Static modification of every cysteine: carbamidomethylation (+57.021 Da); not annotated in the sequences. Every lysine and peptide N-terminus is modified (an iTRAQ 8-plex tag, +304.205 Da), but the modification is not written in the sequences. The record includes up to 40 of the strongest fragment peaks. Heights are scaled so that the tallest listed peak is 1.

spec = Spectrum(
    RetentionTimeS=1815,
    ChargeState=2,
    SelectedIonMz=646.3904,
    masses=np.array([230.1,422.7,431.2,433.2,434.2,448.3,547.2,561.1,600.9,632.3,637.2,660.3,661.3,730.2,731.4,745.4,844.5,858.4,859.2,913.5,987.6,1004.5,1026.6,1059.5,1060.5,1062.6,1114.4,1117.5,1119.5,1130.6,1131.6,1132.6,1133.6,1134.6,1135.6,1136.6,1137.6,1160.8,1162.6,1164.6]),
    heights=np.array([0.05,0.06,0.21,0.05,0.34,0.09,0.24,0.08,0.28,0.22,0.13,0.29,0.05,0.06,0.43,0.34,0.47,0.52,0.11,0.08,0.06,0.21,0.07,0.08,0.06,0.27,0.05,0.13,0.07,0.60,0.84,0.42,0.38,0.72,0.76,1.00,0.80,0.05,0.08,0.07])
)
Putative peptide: ELLAICLR 0.99
Mods: only the fixed ones
Formula: C50[13C]7H102N15[15N]O15S
Monoisotopic mass: 1290.7636 Da
Backbone bonds with an ion: 7 of 7
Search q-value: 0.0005
Order not fixed by the main ion series: none
Peak assignments: y3-NH3 = 431.2; b1 = 434.2; y3 = 448.3; b2 = 547.2; y4 = 561.1; y5 = 632.3; p-H2O++ = 637.2; b3 = 660.3; b3 isotope = 661.3; b4 = 731.4; y6 = 745.4; b5 = 844.5; y7 = 858.4; y7 isotope = 859.2; b6 = 1004.5; b7 = 1117.5

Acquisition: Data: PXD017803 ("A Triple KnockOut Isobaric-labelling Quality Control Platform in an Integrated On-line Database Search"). The specimen is from Saccharomyces cerevisiae. Enzymatic digestion was performed using trypsin. Spectra were acquired by CID fragmentation. MS2 resolution: low (0.5 m/z tolerance).